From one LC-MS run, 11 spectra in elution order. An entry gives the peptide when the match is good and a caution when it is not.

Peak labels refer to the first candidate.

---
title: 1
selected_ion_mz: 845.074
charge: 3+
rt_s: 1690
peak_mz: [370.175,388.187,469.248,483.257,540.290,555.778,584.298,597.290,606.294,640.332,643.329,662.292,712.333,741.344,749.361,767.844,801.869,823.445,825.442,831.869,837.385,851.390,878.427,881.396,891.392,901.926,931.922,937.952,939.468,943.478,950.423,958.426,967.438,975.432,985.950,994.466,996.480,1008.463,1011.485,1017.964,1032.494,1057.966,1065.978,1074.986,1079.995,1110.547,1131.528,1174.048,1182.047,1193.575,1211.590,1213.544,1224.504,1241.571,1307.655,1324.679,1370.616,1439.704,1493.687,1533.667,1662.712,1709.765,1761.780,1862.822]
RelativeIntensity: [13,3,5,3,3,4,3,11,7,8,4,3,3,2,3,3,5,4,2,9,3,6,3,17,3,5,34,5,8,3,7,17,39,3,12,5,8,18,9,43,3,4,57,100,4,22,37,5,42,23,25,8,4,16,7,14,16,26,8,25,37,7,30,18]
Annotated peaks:
370.175 y3+ +HVD
741.344 y6+ +HYA
1011.485 y8+ +NR
1241.571 y10+ +TE
1370.616 y11+ +E
1533.667 y12+ +Y
1662.712 y13+ +E
831.869 y13++
1761.780 y14+ +V
881.396 y14++
1862.822 y15+ +T
931.922 y15++
967.438 y16++ +A
1017.964 y17++ +T
1074.986 y18++ +N
1131.528 y19++ +I
1182.047 y20++ +T
994.466 y8-NH3+
958.426 y16-H2O++
1065.978 y18-H2O++
388.187 internal NTAT
Sequences that fit:
- GITINTATVEYETENRHYAHVD (99%)

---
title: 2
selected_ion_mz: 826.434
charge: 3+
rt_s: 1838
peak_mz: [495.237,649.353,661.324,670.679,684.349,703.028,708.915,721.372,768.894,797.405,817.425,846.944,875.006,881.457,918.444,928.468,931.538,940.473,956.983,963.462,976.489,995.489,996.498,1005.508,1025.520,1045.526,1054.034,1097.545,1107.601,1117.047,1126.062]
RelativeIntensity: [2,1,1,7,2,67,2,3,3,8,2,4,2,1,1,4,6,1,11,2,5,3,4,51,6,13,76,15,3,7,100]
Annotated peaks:
768.894 y13++
797.405 y14++ +G
846.944 y15++ +V
928.468 y16++ +Y
956.983 y17++ +G
1005.508 y18++ +P
1054.034 y19++ +P
1097.545 y20++ +S
1126.062 y21++ +G
996.498 y18-H2O++
1045.526 y19-NH3++
1117.047 y21-H2O++
Sequences that fit:
- LIGSPPGYVGYTE[+57.0215]GGQLTEAVRR (20%)
- LIGSPPGYVGYTEGGQLTE[+57.0215]AVRR (15%)
- something else (65%)
The peaks do not settle the modification site.

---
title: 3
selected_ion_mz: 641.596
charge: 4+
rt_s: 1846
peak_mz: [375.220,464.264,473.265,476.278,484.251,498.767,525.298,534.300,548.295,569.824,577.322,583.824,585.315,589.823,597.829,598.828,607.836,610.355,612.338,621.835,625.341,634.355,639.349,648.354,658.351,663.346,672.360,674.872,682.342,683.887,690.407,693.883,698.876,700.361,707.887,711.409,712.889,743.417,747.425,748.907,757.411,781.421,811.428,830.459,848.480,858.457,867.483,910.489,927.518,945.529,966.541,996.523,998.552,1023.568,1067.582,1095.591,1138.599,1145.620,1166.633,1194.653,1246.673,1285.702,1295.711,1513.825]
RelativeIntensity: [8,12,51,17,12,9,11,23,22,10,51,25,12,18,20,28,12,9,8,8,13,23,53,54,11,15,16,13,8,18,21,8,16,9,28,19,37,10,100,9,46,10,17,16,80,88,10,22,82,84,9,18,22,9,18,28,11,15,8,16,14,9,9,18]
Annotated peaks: none made
Sequences that fit: unassigned

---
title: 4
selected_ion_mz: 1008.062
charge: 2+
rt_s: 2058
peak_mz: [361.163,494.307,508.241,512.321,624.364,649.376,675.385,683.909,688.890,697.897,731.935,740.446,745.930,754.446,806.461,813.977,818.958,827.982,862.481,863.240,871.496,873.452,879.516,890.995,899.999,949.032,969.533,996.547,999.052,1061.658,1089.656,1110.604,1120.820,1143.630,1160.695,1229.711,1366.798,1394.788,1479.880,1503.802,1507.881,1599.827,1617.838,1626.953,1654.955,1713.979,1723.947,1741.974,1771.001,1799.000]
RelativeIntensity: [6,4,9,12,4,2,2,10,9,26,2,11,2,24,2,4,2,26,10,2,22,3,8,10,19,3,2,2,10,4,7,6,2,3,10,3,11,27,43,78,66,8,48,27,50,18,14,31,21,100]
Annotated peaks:
508.241 y5+
1503.802 y14+
1617.838 y15+ +N
512.321 b5+
879.516 b8+ +PNR
1089.656 b10+ +PI
1160.695 b11+ +A
624.364 b12++ +S
1394.788 b13+ +F
697.897 b13++
1507.881 b14+ +I
754.446 b14++
1654.955 b15+ +F
827.982 b15++
1741.974 b16+ +S
871.496 b16++
1799.000 b17+ +G
899.999 b17++
1599.827 y15-H2O+
494.307 b5-H2O+
862.481 b8-NH3+
1229.711 b12-H2O+
688.890 b13-H2O++
745.930 b14-NH3++
818.958 b15-H2O++
1723.947 b16-H2O+
890.995 b17-H2O++
1061.658 a10+
1366.798 a13+
1479.880 a14+
1626.953 a15+
1713.979 a16+
1771.001 a17+
999.052 parent-H2O++
649.376 internal PNRPIA
Sequences that fit:
- VGLKNPNRPIASFIFSGPT (99%)

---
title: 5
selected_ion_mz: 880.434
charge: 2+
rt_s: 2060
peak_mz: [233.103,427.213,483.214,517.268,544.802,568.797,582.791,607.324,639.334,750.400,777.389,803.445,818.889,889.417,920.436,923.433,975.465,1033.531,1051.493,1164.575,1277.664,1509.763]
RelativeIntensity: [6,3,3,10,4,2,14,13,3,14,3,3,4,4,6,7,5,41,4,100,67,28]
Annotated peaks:
483.214 y4+
607.324 b5+
803.445 b7+ +PV
1033.531 b9+ +TE
517.268 b9++
1164.575 b10+ +M
582.791 b10++
1277.664 b11+ +I
639.334 b11++
1509.763 b13-H2O+
Sequences that fit:
- IQVEHPVTEMIYSVD (90%)

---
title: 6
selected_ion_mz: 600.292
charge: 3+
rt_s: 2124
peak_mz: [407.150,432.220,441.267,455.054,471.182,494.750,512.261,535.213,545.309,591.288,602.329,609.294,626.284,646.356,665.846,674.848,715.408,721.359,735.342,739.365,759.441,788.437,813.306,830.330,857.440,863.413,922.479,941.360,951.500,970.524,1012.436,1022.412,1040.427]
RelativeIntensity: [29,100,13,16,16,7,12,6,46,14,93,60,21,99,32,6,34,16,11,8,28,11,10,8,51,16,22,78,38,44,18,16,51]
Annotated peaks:
432.220 y4+
545.309 y5+ +I
646.356 y6+ +T
759.441 y7+ +I
407.150 b3+ +NYE
813.306 b7+
941.360 b8+ +Q
1040.427 b9+ +V
1022.412 b9-H2O+
1012.436 a9+
Sequences that fit:
- NYELPDGQVITIGAER and an aluminium ion in place of three protons (+23.958 Da), position not fixed by the fragments (40%)
- something else (60%)

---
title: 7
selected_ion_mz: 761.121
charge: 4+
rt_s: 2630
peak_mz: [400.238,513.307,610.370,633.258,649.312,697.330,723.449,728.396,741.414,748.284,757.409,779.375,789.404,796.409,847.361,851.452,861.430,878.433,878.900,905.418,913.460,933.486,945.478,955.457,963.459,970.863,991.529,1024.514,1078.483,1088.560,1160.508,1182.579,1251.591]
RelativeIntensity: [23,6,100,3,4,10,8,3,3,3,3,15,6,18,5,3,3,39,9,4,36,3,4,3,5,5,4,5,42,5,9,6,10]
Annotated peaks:
400.238 y3+ +PQR
513.307 y4+ +I
610.370 y5+ +P
723.449 y6+ +I
633.258 b5+
847.361 b7+ +VD
1251.591 b10+ +KIY
963.459 b16++
1078.483 b18++ +DD
905.418 b15-NH3++
Sequences that fit:
- GDNKW[+31.9898]VDKIYELM[+15.9949]DAVDDYIPIPQR (35%)
- something else (65%)

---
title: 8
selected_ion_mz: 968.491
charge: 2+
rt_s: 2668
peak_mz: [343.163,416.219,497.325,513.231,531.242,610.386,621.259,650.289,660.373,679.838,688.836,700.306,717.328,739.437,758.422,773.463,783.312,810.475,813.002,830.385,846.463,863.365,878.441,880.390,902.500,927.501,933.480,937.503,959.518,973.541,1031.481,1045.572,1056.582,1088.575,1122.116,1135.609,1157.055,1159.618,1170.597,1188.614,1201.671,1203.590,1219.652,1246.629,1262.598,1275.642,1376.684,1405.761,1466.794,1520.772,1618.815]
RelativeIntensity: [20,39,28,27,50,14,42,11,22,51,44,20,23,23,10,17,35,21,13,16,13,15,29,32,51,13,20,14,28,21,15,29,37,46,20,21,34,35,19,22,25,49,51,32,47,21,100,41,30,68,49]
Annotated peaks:
1056.582 y10+
1219.652 y11+ +Y
1405.761 y12+ +W
1520.772 y13+ +D
416.219 b4+
531.242 b5+ +D
717.328 b6+ +W
880.390 b7+ +Y
1376.684 b12+
688.836 b12++
1618.815 b14+ +LE
513.231 b5-H2O+
700.306 b6-NH3+
863.365 b7-NH3+
679.838 b12-H2O++
343.163 internal NLD
Sequences that fit:
- STNLDWYKGPTLLEALD (90%)

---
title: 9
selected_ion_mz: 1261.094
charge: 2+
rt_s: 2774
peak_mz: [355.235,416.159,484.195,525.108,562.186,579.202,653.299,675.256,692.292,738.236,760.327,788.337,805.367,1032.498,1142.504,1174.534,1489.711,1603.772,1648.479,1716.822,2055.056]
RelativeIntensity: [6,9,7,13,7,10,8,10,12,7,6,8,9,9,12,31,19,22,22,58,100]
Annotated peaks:
1174.534 y11+
1716.822 y16+
579.202 b5+
692.292 b6+ +L
805.367 b7+ +I
1032.498 b9+ +NL
562.186 b5-NH3+
675.256 b6-NH3+
788.337 b7-NH3+
653.299 internal PGHVDF
Sequences that fit:
- DGNEYLINLIDSPGHVDFSSEVT (60%)
- something else (40%)

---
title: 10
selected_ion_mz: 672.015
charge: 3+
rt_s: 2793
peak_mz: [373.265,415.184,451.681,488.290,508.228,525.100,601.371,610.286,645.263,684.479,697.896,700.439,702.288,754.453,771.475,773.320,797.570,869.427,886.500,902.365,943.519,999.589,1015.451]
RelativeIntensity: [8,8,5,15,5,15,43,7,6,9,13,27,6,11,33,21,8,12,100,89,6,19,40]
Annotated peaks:
488.290 y4+
601.371 y5+ +L
700.439 y6+ +V
771.475 y7+ +A
886.500 y8+ +D
999.589 y9+ +I
645.263 b5+
702.288 b6+ +G
773.320 b7+ +A
902.365 b8+ +E
451.681 b8++
1015.451 b9+ +L
508.228 b9++
754.453 y7-NH3+
Sequences that fit:
- GH[+57.0215]YTEGAELIDAVLDVVR (30%)
- GHYTE[+57.0215]GAELIDAVLDVVR (20%)
- [+57.0215]-GHYTEGAELIDAVLDVVR (15%)
- something else (35%)
The peaks do not settle the modification site.

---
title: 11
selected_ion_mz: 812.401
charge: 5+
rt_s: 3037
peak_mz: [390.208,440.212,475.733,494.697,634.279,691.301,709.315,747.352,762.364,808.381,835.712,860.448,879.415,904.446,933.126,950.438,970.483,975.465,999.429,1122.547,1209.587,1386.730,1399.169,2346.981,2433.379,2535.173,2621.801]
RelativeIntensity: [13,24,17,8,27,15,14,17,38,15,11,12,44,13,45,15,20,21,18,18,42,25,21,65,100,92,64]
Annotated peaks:
390.208 y4+
634.279 y6+ +DE
747.352 y7+ +I
860.448 y8+ +L
975.465 y9+ +D
762.364 y14++
970.483 y17++ +RFL
1209.587 y21++
709.315 b6+
808.381 b7+ +V
879.415 b8+ +A
950.438 b9+ +A
691.301 b6-H2O+
Sequences that fit:
- YTDESLVAAAQLSYQYISDRFLPDKAIDLIDEAGSR plus an aluminium ion in place of three protons (+23.958 Da), site not determined (40%)
- something else (60%)

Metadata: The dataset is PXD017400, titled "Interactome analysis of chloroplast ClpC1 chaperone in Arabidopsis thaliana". Origin (species): Arabidopsis thaliana. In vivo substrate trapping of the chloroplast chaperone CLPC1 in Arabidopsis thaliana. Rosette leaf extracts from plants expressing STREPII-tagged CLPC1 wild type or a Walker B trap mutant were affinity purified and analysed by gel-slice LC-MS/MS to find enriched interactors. Recorded for this sample: material: rosette leaf, StrepTactin affinity eluate. Enzyme: trypsin. Measurements were performed with Q Exactive as the instrument.